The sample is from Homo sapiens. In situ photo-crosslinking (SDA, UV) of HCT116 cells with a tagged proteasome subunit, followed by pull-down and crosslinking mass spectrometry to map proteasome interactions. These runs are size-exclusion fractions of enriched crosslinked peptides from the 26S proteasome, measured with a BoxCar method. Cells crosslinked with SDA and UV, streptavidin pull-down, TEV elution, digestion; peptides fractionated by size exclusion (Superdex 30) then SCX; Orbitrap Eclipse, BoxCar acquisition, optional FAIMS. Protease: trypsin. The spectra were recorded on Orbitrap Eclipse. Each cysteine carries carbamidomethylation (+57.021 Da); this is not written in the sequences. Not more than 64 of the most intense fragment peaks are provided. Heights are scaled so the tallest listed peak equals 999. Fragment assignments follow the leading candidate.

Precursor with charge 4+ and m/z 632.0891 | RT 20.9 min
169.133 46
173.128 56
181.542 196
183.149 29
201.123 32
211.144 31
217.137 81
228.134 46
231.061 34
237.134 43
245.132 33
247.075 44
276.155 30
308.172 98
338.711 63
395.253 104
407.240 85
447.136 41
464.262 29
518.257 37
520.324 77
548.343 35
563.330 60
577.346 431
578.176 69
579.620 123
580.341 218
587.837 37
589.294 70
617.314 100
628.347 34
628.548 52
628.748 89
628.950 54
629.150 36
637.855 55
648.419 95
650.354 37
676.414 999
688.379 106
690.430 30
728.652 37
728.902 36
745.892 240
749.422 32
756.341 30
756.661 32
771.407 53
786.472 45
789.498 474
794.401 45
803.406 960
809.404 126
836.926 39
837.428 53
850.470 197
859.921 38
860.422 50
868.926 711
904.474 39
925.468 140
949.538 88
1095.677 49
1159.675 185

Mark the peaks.
173.128 -> VT-CO internal | 183.149 -> PL-CO internal | 201.123 -> VT internal | 211.144 -> PL internal | 217.137 -> LM-CO internal | 231.061 -> DD internal | 237.134 -> b2+ | 245.132 -> LM internal | 247.075 -> MD internal | 276.155 -> y2+ | 308.172 -> b3+ | 338.711 -> b7++ | 395.253 -> b8++ | 407.240 -> b4+ | 447.136 -> DDTD internal | 520.324 -> b5+ | 548.343 -> y10-CH4SO++ | 577.346 -> b6+ | 579.620 -> y15+++ | 580.341 -> y10++ | 617.314 -> y16+++ | 637.855 -> y11++ | 648.419 -> a7+ | 650.354 -> y5+ | 676.414 -> b7+ | 688.379 -> y12++ | 745.892 -> y13++ | 749.422 -> y6+ | 771.407 -> y14-CH4SO++ | 786.472 -> y7-CH4SO+ | 789.498 -> b8+ | 794.401 -> y14-H2O++ | 803.406 -> y14++ | 836.926 -> y15-CH4SO++ | 837.428 -> y15-CH4SO++ M+1 | 850.470 -> y7+ | 859.921 -> y15-H2O++ | 860.422 -> y15-H2O++ M+1 | 868.926 -> y15++ | 925.468 -> y16++ | 949.538 -> y8+ | 1095.677 -> y10-CH4SO+ | 1159.675 -> y10+

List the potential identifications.
VHAVIGVLMDDTDPLVTVM(+15.99)KVEK
Assignment confidence: 99%
Next best: none

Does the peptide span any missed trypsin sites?
Missed cleavages: 1; C-terminal to K20.

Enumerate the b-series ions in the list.
b2, b3, b4, b5, b6, b7 and b8.

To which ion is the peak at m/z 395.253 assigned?
The peak at m/z 395.253 is the ion b8++, which here means the first 8 residues (VHAVIGVL), charge 2+.

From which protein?
26S proteasome regulatory subunit 4 (PSMC1, P62191), residues 156 to 178.